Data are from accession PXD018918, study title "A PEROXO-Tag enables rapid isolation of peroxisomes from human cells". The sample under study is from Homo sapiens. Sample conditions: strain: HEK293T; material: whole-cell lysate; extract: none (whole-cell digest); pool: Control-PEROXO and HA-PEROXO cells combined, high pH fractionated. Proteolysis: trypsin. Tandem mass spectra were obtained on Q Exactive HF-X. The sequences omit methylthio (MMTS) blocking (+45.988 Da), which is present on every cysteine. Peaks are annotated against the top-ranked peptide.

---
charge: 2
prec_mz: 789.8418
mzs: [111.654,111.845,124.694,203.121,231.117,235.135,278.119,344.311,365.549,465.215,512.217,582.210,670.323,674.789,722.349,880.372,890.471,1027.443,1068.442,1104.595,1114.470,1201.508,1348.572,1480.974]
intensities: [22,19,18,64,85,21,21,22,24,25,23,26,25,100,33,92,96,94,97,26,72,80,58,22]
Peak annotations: {"y11++": 674.789, "y8+": 1027.443, "y7+": 880.372, "b2+": 231.117, "y10+": 1201.508, "y9+": 1114.470, "a2+": 203.121, "y11+": 1348.572, "y4+": 582.210, "b4+": 465.215}
Shortlist:
* VMFSSFGQIEECR | 0.99
Elemental formula: C67H103N17O21S3
Mass error: +0.9 ppm
Explained intensity: 60%
Cleavages seen: 6 of 12
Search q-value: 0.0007
Organism: Homo sapiens